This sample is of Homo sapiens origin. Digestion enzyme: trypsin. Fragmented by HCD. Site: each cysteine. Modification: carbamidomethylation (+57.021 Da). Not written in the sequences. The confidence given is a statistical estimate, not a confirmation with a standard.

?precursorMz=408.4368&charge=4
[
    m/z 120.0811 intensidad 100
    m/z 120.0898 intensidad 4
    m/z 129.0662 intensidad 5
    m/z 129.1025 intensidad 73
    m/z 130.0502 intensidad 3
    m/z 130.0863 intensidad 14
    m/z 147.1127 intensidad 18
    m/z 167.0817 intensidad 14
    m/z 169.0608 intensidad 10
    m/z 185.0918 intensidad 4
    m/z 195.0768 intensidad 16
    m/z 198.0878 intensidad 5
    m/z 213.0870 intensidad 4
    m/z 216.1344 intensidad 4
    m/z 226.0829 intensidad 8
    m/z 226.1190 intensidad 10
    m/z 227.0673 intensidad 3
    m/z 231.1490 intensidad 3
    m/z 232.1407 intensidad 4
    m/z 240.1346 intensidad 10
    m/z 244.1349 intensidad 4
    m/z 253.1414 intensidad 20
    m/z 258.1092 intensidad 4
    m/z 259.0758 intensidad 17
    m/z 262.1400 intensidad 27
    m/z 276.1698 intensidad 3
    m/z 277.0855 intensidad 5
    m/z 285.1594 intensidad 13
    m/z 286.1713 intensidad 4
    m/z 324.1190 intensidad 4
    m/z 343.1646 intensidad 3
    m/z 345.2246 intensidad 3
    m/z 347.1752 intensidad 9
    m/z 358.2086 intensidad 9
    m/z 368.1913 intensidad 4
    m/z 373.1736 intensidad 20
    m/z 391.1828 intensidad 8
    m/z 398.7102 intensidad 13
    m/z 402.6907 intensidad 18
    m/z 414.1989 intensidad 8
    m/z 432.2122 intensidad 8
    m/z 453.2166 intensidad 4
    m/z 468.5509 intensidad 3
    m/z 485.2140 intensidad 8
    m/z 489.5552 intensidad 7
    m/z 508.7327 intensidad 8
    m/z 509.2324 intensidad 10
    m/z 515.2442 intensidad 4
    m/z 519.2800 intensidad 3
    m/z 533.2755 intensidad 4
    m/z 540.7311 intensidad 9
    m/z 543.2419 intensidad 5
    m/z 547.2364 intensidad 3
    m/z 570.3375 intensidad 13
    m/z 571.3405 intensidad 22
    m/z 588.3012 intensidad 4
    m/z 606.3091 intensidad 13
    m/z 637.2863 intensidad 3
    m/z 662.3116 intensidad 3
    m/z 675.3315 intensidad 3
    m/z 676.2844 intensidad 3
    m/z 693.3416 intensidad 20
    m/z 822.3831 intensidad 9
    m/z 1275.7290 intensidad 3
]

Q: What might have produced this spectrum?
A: FKEGAEM[+15.9949]ESSKEDK [confident]

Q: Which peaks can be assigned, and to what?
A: 120.0811 (Imm-F), 129.1025 (y1-H2O), 262.1400 (y2), 373.1736 (y3-H2O), 693.3416 (y6), 402.6907 (y7-H2O^2), 147.1127 (y1), 259.0758 (int(EM[+15.9949]-H2O)), 130.0863 (y1-NH3), 606.3091 (y5), 540.7311 (y9-H2O^2), 347.1752 (y6^2), 822.3831 (y7), 391.1828 (y3), 432.2122 (int(ESSK)), 485.2140 (y8^2), 277.0855 (int(EM[+15.9949])), 129.0662 (int(GA)), 216.1344 (int(SK)), 453.2166 (y8-CH4SO^2), 533.2755 (b5), 258.1092 (int(EGA)), 588.3012 (y5-H2O), 675.3315 (y6-H2O), 519.2800 (y4), 276.1698 (b2), 662.3116 (b6)

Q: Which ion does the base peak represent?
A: m/z 120.0811, ion Imm-F, the immonium ion of phenylalanine.

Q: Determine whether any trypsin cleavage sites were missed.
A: Missed cleavage count: 2; located after K2 and K11.